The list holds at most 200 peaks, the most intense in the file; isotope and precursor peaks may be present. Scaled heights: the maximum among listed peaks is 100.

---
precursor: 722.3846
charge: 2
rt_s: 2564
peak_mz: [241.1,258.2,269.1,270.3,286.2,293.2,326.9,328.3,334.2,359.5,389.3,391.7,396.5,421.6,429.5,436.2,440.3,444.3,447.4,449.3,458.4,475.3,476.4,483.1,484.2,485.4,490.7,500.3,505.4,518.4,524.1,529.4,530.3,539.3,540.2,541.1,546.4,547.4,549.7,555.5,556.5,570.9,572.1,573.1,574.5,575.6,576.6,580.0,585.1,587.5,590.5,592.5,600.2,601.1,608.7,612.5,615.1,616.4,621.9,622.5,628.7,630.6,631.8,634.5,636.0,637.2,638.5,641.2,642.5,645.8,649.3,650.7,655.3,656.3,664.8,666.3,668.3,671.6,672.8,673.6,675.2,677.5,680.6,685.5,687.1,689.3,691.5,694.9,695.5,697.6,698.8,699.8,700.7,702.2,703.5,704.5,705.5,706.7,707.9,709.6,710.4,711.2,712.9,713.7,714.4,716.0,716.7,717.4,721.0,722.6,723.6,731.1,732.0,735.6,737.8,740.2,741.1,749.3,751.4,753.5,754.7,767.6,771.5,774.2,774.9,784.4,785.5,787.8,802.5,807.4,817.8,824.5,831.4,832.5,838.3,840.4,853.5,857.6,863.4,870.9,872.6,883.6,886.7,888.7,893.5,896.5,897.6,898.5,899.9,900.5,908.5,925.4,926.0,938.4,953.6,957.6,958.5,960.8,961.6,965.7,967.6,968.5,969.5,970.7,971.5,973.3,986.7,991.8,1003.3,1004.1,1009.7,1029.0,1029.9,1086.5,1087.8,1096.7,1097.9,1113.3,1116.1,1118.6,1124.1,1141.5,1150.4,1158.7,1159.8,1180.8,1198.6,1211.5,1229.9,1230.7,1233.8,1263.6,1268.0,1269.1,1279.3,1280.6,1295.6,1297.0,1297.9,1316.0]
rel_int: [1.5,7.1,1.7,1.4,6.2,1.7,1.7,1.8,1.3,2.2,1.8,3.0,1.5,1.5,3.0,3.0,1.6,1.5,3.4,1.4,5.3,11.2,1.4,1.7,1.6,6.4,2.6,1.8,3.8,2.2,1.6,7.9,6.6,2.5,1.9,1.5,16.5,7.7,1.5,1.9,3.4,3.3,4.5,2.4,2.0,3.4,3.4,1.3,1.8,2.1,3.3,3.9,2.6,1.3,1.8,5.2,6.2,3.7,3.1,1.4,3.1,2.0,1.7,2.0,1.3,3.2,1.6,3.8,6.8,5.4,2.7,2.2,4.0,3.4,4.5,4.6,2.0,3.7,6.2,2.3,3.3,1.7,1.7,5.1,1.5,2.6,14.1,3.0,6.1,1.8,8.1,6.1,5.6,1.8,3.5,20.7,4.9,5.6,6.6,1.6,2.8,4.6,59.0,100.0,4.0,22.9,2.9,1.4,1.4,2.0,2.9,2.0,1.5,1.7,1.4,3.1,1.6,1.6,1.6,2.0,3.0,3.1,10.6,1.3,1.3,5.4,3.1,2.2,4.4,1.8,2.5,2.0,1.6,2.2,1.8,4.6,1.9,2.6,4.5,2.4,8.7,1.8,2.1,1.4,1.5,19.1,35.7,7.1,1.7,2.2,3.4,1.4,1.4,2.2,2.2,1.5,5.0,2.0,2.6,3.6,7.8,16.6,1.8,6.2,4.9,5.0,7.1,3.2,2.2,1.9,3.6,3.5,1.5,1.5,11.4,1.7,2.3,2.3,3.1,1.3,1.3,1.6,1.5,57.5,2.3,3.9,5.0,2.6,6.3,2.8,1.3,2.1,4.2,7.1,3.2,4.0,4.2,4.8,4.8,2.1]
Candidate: WVATNTEPWLVK - 99%
Calculated mass: 1442.7558 Da; Intensity explained: 24%; Bond coverage: 6 of 11; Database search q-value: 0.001
Peak identities:
a2	258.2
b2	286.2
b4	458.4
y5	642.5
precursor-H2O²⁺	713.7
y6	771.5
b7-H2O	784.4
b7	802.5
y7	872.6
y8	986.7
y9	1087.8
y10	1158.7
y10+i	1159.8

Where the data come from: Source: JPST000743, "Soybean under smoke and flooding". Experimental condition: organism: Glycine max. Protease: trypsin. Data acquired on LTQ Orbitrap. Fragment tolerance: 0.5 m/z.